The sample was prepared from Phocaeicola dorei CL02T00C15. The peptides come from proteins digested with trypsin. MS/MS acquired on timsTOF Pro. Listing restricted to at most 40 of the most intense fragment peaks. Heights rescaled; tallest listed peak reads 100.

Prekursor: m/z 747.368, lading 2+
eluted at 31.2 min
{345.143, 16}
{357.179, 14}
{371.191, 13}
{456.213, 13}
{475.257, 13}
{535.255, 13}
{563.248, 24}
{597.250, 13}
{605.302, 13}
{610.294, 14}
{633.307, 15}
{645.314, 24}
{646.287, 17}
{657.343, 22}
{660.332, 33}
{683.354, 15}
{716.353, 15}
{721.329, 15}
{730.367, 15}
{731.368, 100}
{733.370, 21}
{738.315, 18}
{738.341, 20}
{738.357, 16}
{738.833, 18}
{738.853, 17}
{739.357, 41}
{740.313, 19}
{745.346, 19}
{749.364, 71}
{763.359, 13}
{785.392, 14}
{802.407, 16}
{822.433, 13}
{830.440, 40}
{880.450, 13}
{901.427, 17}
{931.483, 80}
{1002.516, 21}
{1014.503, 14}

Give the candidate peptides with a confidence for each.
TENFATVAGQEAQK (secure, 99%)

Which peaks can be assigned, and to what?
731.368 is y7; 931.483 is y9; 830.440 is y8; 660.332 is y6; 563.248 is b5; 1002.516 is y10; 745.346 is b7-H2O; 738.853 is p-NH3²⁺; 646.287 is b6-H2O; 345.143 is b3; 738.357 is p-H2O²⁺; 357.179 is y7-H2O²⁺; 475.257 is y4; 763.359 is b7; 535.255 is a5

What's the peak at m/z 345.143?
m/z 345.143 = b3; the first 3 residues (TEN), charge 1+.

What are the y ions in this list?
y4, y6, y7, y8, y9 and y10.

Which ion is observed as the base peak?
mz=731.368; ion=y7; description=the last 7 residues (AGQEAQK), charge 1+